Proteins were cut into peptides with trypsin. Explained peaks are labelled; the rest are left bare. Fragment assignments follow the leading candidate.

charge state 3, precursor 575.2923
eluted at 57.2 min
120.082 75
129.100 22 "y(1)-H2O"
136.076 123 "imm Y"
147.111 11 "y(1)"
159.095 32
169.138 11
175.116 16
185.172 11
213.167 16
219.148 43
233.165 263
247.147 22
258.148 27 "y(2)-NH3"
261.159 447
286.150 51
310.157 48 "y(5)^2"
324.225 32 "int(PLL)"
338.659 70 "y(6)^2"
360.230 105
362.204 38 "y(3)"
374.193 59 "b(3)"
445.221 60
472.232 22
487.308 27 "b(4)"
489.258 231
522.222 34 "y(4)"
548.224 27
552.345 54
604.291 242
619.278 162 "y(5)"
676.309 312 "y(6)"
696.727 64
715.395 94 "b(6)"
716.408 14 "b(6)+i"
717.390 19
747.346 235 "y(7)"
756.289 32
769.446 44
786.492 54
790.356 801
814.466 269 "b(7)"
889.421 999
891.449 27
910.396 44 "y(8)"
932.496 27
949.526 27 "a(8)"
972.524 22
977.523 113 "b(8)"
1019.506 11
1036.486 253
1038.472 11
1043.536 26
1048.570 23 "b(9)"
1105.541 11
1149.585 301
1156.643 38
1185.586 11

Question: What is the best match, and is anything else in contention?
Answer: YPLLLDVYAGPC[Carbamidomethyl]SQK
Confidence in the match: 99%

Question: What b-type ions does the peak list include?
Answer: b3, b4, b6, b7, b8 and b9.

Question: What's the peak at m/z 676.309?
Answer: Peak at m/z 676.309, assigned y(6): the last 6 residues (GPCSQK), charge 1+.